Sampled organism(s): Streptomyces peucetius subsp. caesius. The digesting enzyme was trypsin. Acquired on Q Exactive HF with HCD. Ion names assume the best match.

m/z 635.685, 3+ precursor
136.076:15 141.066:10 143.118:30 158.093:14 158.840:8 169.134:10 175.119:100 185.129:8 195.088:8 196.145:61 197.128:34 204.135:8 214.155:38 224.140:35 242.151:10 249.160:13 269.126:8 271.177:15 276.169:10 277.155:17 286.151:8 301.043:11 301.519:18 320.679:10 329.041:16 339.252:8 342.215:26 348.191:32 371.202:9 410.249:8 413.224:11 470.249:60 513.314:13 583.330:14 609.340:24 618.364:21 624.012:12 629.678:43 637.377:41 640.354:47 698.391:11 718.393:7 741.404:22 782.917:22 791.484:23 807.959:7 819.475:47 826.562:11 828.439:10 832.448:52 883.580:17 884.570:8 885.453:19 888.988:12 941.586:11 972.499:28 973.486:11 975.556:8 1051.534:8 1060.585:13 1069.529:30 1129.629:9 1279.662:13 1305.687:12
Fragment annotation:
mz,ion
175.119,y1
276.169,y2
413.224,y3
470.249,y4
583.330,y5
640.354,y6
320.679,y6^2
741.404,y7
371.202,y7^2
828.439,y8
885.453,y9
972.499,y10
1069.529,y11
1279.662,y13
782.917,y15^2
832.448,y16^2
888.988,y17^2
242.151,b2
718.393,b14^2
158.093,y1-17
1051.534,y11-18
224.140,b2-18
609.340,b5-17
819.475,b7-17
1060.585,b10-17
1305.687,b13-17
214.155,a2
629.678,p-18^3
195.088,GH internal
286.151,ER internal
Best candidate: QLVERPLPSGSTGIGHTR (confidence 99%)
Calculated monoisotopic mass: 1904.0228 Da
Backbone bonds with an ion: 15 of 17
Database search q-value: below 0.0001
Precursor neutral mass: 1904.033 Da
Residues whose order the peaks leave open: E4-R5, P6-L7